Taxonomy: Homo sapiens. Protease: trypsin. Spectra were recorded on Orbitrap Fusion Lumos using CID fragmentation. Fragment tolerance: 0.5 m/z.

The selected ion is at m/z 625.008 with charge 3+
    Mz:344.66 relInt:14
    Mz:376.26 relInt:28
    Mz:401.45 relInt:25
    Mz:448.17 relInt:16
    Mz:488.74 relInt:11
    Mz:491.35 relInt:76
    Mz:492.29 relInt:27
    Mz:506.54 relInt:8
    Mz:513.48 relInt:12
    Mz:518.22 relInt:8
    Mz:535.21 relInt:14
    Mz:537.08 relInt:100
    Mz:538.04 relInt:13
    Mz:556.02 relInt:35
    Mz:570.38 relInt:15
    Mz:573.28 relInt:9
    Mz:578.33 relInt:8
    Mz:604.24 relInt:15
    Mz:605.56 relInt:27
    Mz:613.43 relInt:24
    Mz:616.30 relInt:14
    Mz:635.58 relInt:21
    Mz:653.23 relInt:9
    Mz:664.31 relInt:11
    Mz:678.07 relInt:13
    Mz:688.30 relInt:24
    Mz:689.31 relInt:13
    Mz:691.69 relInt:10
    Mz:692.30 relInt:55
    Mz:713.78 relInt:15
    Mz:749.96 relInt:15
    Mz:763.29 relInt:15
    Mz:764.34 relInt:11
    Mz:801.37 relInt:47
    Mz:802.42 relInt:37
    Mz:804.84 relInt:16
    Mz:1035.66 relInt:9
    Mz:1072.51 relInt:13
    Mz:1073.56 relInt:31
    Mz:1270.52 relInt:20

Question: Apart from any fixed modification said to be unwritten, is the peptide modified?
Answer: Yes. Present: a TMT 6/10/11-plex tag on the N-terminus and carbamidomethylation on C13.

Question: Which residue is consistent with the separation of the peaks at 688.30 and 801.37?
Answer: Spacing 113.07 -> leucine or isoleucine (L/I), residue mass 113.08.

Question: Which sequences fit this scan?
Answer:
#1 [TMT6plex]-DSGQAIPLVVESC[Carbamidomethyl]IR [99%]

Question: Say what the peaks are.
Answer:
- b5^2, 344.66
- y3, 448.17
- y8^2, 488.74
- b8^2, 506.54
- y4-17, 518.22
- y4, 535.21
- y9^2, 537.08
- b9^2, 556.02
- b10^2, 605.56
- y5, 664.31
- b5, 688.30
- b5 isotope, 689.31
- b12^2, 713.78
- y6, 763.29
- b6, 801.37
- y9, 1072.51